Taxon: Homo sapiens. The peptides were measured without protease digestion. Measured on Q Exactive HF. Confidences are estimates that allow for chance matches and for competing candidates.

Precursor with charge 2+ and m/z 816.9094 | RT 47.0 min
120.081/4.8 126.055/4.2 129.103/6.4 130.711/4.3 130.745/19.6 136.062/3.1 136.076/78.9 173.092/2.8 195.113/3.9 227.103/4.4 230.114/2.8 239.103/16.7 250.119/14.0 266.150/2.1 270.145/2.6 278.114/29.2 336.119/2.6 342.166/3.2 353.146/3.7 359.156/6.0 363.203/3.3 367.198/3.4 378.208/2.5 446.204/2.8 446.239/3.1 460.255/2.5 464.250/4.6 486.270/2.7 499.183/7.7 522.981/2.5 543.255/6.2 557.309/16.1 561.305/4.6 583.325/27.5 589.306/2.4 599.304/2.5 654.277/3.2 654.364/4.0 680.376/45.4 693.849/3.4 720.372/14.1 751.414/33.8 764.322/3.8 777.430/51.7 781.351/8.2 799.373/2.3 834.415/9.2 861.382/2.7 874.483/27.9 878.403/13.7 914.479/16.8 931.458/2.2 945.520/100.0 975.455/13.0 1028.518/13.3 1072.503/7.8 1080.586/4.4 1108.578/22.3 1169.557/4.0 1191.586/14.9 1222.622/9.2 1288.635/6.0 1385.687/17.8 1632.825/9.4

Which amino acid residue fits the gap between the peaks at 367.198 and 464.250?
They sit 97.052 apart, and that matches proline (P) (residue mass 97.053).

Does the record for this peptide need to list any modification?
No.

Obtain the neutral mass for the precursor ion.
M = (m/z − 1.00728) × 2 = 1631.804 Da.

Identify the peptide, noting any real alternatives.
TAPPPPPPPPPAYNYG
P(correct): 0.99

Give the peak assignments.
239.103 y2, 353.146 y3, 781.351 y7, 878.403 y8, 975.455 y9, 1072.503 y10, 1169.557 y11, 173.092 b2, 270.145 b3, 367.198 b4, 464.250 b5, 561.305 b6, 336.119 y3-NH3, 499.183 y4-NH3, 764.322 y7-NH3, 861.382 y8-NH3, 446.239 b5-H2O, 266.150 internal APP, 363.203 internal APPP, 446.204 internal PAYN, 460.255 internal PPPPA, 486.270 internal PPPPP, 543.255 internal PPAYN, 557.309 internal PPPPPA, 583.325 internal PPPPPP, 136.076 imm(Y)

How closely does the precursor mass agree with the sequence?
Theoretical m/z = 816.9065, thus error = +3.6 ppm.